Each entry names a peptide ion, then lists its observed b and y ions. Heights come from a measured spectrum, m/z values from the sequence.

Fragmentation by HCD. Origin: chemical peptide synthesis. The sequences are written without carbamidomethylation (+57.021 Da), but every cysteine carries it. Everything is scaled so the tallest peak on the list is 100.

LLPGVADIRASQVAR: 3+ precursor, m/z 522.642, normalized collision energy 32
175.119	3	y1
227.175	6	b2
450.772	69	y8^2+
508.286	3	y9^2+
543.804	12	y10^2+
593.339	11	y11^2+
621.849	47	y12^2+
631.352	2	y6
670.376	100	y13^2+

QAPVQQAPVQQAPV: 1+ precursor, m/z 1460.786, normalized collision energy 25
396.224	4	b4
524.283	100	b5
542.293	4	y5
652.341	12	b6
723.378	47	b7
738.414	91	y7
809.452	30	y8
919.500	22	b9
937.510	8	y9
1047.558	40	b10
1065.569	10	y10
1175.617	32	b11
1246.654	74	b12
1261.690	38	y12

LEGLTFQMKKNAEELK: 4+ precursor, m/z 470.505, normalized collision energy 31
147.113	78	y1
243.134	46	b2
260.197	60	y2
300.155	16	b3
389.239	11	y3
413.239	2	b4
416.232	8	y7^2+
455.911	8	y11^3+
480.280	14	y8^2+
489.594	30	y12^3+
514.287	6	b5
518.282	10	y4
527.289	10	y13^3+
545.800	27	y9^2+
546.296	38	y14^3+
578.303	4	b15^3+
589.319	16	y5
609.829	32	y10^2+
683.363	63	y11^2+
703.362	18	y6
733.887	100	y12^2+
789.414	7	b7
790.429	8	y13^2+
818.940	8	y14^2+
831.457	15	y7
959.552	7	y8
1090.593	5	y9

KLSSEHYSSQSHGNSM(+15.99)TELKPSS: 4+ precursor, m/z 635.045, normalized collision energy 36
106.050	6	y1
193.082	9	y2
242.186	16	b2
290.135	100	y3
341.680	16	b6^2+
418.230	13	y4
423.211	4	b7^2+
466.727	4	b8^2+
476.888	1	b13^3+
514.903	4	b14^3+
531.314	7	y5
543.913	7	b15^3+
545.293	9	b5
592.925	1	b16^3+
617.789	3	b11^2+
652.301	1	y12^2+
660.356	4	y6
664.962	1	y18^3+
682.352	16	b6
686.318	3	b12^2+
761.404	4	y7
765.998	6	y21^3+
771.850	4	b14^2+
782.366	3	b21^3+
803.362	1	y15^2+
803.692	4	y22^3+
815.366	4	b15^2+
846.878	4	y16^2+
888.884	3	b16^2+
928.410	1	y17^2+
996.939	1	y18^2+
1003.929	4	b18^2+
1019.479	1	b9
1060.471	3	b19^2+
1061.461	3	y19^2+

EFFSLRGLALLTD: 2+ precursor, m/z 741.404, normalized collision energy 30
134.045	5	y1
235.092	100	y2
277.118	15	b2
348.177	11	y3
424.187	2	b3
461.261	3	y4
475.758	1	b8^2+
486.298	1	y9^2+
511.277	12	b9^2+
532.298	1	y5
567.819	5	b10^2+
624.361	1	b11^2+
674.885	7	b12^2+
780.404	5	b6
837.425	2	b7
858.504	10	y8
950.509	12	b8
971.588	5	y9
1021.547	45	b9
1058.620	8	y10
1134.631	79	b10
1205.689	8	y11
1247.715	53	b11

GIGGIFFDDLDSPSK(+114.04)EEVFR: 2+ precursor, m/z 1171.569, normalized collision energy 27
285.156	30	b4
322.187	23	y2
545.308	27	b6
550.298	37	y4
899.418	30	y14^2+
972.952	84	y15^2+
1029.494	29	y16^2+
1035.515	23	b10
1058.005	31	y17^2+
1086.516	71	y18^2+
1105.564	89	y8
1150.542	39	b11
1192.596	100	y9
1307.623	72	y10
1420.707	45	y11
1535.734	35	y12
1650.761	50	y13
1797.829	48	y14
1944.897	33	y15